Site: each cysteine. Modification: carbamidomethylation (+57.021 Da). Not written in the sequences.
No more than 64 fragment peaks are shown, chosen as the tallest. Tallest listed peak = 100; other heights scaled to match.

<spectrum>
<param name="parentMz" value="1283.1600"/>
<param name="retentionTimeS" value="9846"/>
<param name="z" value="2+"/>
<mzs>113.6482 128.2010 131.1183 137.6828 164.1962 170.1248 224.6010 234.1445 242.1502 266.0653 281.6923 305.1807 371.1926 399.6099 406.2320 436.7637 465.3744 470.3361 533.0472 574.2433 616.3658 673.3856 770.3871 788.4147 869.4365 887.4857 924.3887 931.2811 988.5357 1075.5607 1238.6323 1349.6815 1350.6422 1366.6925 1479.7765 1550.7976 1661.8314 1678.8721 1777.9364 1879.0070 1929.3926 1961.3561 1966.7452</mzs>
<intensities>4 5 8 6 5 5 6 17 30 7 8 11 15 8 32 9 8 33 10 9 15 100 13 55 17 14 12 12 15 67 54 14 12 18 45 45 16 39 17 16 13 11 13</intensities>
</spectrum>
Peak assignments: 234.1445: y2, 305.1807: y3, 406.2320: y4, 616.3658: y6, 673.3856: y7, 788.4147: y8, 887.4857: y9, 988.5357: y10, 1075.5607: y11, 1238.6323: y12, 1366.6925: y13, 1479.7765: y14, 1550.7976: y15, 1678.8721: y16, 1777.9364: y17, 1879.0070: y18, 242.1502: b2, 371.1926: b3, 1349.6815: y13-17, 869.4365: b8-18, 1661.8314: b15-17
Likeliest peptide: LQESTQTVQALQYSTVDGPLTASK
Probability correct: 99%
Next best: none
Modifications: none | Bonds covered: 18 of 23 | Source protein: Serine/threonine-protein kinase MRCK alpha (CDC42BPA, Q5VT25) | Taxon: Homo sapiens | Residues whose order the peaks leave open: L1-Q2, S4-Q6, P19-L20, S23-K24

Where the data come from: Organism of origin: Homo sapiens. Recorded for this sample: strain: HEK293T; material: cells; method: Q Exactive, data-dependent MS/MS. Proteolytic enzyme: trypsin. Fragmentation mode: HCD.